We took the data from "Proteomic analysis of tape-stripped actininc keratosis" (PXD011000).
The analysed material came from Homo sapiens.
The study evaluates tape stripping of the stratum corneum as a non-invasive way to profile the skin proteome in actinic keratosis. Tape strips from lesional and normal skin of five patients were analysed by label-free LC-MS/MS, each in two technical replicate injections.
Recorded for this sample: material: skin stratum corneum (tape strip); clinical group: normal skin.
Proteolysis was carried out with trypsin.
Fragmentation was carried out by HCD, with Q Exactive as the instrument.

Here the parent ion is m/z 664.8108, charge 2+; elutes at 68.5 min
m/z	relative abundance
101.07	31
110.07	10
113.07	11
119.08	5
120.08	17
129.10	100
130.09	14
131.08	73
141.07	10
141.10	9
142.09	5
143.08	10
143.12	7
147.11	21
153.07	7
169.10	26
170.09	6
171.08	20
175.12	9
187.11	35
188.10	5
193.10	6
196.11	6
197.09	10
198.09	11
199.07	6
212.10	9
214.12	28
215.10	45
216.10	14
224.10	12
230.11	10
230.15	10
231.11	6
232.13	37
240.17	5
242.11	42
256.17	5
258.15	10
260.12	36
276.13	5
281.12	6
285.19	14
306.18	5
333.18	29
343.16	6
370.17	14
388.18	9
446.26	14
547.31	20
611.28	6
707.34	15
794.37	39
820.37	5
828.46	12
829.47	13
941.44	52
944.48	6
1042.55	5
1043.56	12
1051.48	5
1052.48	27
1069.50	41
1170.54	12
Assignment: (cam)-TTQFSC(cam)TLGEK
ID confidence: likely
Annotation: 147.11 is y1 | 333.18 is y3 | 446.26 is y4 | 547.31 is y5 | 707.34 is y6 | 794.37 is y7 | 941.44 is y8 | 1069.50 is y9 | 1170.54 is y10 | 260.12 is b2 | 388.18 is b3 | 129.10 is y1-H2O | 130.09 is y1-NH3 | 258.15 is y2-H2O | 1051.48 is y9-H2O | 1052.48 is y9-NH3 | 242.11 is b2-H2O | 370.17 is b3-H2O | 131.08 is a1 | 232.13 is a2 | 212.10 is int. TQ-H2O | 230.11 is int. TQ | 276.13 is int. QF | 101.07 is imm Q | 120.08 is imm F